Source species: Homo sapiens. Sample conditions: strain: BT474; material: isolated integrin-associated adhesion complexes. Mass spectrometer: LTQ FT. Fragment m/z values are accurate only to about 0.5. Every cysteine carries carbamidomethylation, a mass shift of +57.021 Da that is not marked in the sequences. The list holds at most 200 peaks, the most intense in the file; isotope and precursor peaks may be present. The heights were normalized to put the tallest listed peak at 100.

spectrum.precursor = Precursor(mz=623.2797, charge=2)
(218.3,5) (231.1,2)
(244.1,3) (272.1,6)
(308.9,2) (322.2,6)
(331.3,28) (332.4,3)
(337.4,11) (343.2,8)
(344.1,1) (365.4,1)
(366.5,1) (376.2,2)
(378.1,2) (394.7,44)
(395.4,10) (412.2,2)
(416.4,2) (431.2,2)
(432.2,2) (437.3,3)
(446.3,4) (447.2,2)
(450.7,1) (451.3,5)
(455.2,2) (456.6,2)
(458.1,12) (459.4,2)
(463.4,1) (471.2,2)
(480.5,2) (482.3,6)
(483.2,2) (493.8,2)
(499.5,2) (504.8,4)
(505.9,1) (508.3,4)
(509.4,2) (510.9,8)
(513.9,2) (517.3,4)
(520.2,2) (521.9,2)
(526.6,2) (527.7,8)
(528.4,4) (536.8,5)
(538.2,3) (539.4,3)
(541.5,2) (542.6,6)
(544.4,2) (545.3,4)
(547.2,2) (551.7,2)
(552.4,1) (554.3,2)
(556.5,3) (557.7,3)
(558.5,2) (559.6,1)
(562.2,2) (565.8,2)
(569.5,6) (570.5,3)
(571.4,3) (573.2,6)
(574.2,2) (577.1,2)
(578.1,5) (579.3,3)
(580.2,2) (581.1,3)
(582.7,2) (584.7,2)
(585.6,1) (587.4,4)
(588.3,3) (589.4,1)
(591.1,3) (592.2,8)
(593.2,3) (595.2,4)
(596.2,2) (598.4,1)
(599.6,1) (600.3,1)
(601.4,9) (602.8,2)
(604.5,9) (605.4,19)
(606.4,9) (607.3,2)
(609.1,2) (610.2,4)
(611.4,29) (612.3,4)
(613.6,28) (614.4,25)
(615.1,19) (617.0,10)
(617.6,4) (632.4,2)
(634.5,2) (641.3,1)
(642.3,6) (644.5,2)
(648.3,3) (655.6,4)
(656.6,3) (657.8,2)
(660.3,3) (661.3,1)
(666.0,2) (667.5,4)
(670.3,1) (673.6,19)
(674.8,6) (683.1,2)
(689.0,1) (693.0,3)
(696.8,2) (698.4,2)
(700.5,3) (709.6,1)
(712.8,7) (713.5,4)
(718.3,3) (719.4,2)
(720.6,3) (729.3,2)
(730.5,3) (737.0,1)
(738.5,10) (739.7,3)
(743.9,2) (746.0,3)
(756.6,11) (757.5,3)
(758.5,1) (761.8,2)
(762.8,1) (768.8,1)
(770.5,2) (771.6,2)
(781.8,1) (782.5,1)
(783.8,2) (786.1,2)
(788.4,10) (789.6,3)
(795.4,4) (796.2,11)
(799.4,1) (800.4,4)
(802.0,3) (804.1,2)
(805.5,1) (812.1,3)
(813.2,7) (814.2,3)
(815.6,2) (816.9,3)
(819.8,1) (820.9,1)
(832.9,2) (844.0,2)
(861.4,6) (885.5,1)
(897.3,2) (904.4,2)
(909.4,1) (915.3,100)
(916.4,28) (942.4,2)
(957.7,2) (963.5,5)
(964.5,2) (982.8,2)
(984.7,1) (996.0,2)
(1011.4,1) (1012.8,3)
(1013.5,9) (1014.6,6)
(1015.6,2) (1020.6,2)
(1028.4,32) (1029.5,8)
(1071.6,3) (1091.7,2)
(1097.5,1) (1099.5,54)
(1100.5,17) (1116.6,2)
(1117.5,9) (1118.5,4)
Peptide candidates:
1. (-h2o)-ECADDRADLAK (confidence 99%)
Monoisotopic mass: 1244.5455 Da
Error: -0.6 ppm
Intensity explained: 39%
Order not fixed by the main ion series: E1-C2
Interpreted peaks: 244.1 [a_2], 272.1 [b_2], 331.3 [y_3], 337.4 [y_6++], 343.2 [b_3], 394.7 [y_7++], 446.3 [y_4], 458.1 [b_4], 517.3 [y_5], 573.2 [b_5], 574.2 [b_5 isotope], 673.6 [y_6], 729.3 [b_6], 788.4 [y_7], 789.6 [y_7 isotope], 915.3 [b_8], 916.4 [b_8 isotope], 1028.4 [b_9], 1029.5 [b_9 isotope], 1099.5 [b_10], 1100.5 [b_10 isotope], 1117.5 [y_10-NH3], 1118.5 [y_10-NH3 isotope]